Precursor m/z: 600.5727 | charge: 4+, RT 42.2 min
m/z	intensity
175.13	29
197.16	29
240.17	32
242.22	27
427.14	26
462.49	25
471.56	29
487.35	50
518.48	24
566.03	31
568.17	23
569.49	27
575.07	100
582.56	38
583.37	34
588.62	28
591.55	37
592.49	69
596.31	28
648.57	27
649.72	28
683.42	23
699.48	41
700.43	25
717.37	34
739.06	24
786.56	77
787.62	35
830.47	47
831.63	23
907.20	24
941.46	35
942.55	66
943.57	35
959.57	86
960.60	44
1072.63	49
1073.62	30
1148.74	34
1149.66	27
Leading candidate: KLDETSSGTGKFPAGHSVIQLAR (probable, 90%)
Mods: none; Calculated mass: 2398.2605 Da; Bonds covered: 9 of 22
Explained peaks:
175.13: y1
487.35: y4
699.48: y6
786.56: y7
462.49: y8^2
1148.74: y11
575.07: y11^2
648.57: y12^2
907.20: y18^2
242.22: b2
739.06: b15^2
596.31: precursor-18^4
787.62: y7 M+1
1149.66: y11 M+1

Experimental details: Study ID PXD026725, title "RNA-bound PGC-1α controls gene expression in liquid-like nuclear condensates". Sample origin: Mus musculus. The study asks how the C-terminal domain of the transcriptional coactivator PGC-1α binds RNA and assembles protein complexes in muscle cells. Recombinant His-tagged PGC-1α CTD was used to pull down interacting proteins from C2C12 myotube nuclear extracts, with or without RNase treatment, against no-bait controls; TMT proteomics was also performed. Enzymatic digestion was performed using trypsin. Expect fragment mass errors of up to 0.5 m/z.